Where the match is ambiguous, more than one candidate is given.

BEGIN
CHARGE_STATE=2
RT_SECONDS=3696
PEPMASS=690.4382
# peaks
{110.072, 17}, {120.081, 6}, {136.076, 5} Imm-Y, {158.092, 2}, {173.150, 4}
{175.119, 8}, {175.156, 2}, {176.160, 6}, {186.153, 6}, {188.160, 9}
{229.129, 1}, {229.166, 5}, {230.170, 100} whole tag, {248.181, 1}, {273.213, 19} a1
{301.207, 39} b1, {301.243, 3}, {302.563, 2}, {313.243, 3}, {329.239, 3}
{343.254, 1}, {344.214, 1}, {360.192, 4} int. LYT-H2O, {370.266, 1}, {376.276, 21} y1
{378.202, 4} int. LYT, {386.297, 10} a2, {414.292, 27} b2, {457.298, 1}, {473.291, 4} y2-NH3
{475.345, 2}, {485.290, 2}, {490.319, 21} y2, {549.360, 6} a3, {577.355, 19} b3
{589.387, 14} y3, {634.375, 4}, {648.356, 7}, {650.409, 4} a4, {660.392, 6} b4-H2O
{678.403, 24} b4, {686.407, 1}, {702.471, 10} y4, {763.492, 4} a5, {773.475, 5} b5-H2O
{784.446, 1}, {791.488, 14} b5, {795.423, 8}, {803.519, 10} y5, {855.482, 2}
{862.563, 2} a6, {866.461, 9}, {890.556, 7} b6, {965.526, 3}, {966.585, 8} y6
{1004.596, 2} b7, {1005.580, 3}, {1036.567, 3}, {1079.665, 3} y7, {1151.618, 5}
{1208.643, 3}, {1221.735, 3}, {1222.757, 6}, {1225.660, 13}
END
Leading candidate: (tmt)-ALYTLVNK(tmt)
ID confidence: very high
Modified residues: a TMT 6/10/11-plex tag on the N-terminus and a TMT 6/10/11-plex tag on K8 | Chemical formula: C59[13C]8H112N12[15N]2O16 | Monoisotopic mass: 1378.8590 Da | Matched intensity: 71% | Bond coverage: 7 of 7 | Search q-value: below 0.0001 | Protein match: Small ribosomal subunit protein mS27 (Mrps27, Q8BK72) | Position in protein: 125-132 | Neutral mass: 1378.862 Da | Stretches of unproven order: none

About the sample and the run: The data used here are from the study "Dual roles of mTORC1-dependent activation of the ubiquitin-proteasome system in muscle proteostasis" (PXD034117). Source organism: Mus musculus. Proteins were subjected to digestion with trypsin. Measured on Q Exactive HF.